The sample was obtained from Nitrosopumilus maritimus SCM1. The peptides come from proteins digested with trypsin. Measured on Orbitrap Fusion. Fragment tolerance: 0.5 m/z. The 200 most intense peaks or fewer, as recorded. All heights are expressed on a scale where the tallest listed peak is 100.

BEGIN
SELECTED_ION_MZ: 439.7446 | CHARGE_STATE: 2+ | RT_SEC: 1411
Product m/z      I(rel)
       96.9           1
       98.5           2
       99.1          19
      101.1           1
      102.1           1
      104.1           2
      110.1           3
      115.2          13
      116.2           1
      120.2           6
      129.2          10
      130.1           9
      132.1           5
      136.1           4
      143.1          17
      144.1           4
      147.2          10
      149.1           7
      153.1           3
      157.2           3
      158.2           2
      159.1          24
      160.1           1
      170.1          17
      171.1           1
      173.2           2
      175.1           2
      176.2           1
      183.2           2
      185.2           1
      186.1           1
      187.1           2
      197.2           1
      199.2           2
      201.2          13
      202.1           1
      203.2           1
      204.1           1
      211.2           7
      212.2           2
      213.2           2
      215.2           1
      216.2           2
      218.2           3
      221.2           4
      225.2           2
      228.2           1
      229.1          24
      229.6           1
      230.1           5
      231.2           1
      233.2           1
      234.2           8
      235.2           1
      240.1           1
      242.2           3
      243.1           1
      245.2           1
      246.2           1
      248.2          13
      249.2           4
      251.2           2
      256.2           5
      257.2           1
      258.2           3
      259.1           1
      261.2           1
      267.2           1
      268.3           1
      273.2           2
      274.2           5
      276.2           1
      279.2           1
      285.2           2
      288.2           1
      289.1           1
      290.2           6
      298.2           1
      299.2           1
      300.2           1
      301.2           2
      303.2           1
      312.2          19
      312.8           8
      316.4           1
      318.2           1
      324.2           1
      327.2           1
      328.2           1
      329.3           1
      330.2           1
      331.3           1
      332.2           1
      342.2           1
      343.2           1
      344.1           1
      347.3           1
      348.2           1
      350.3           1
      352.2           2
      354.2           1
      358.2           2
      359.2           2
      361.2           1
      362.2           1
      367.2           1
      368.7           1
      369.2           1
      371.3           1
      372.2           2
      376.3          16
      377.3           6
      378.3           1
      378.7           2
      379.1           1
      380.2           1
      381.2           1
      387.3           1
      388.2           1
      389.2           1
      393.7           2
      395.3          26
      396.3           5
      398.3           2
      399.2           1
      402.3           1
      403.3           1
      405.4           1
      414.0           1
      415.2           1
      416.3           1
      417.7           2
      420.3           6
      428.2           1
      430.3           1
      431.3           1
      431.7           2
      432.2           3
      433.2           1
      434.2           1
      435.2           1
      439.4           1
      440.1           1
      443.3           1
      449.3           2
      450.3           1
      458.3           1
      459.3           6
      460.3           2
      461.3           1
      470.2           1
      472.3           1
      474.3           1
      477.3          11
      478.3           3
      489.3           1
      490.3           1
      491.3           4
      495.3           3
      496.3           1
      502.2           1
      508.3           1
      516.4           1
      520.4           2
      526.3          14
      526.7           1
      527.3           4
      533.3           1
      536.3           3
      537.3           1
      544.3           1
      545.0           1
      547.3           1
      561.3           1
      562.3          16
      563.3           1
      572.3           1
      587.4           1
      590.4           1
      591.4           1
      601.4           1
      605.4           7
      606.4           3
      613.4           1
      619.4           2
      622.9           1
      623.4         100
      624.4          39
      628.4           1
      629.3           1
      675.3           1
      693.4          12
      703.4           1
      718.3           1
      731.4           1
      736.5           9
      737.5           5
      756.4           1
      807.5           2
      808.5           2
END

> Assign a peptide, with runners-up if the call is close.
AAIPMFTK
P(correct): 99%
Other candidates: none in contention

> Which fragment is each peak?
115.2,a2
120.2,Imm-F
129.2,y1-H2O
143.1,b2
147.2,y1
248.2,y2
256.2,b3
312.2,y5^2
395.3,y3
396.3,y3 M+1
526.3,y4
605.4,y5-H2O
623.4,y5
624.4,y5 M+1
736.5,y6
737.5,y6 M+1

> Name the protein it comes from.
Short-chain dehydrogenase/reductase SDR (Nmar_0634, A9A3A1), residues 161 to 168.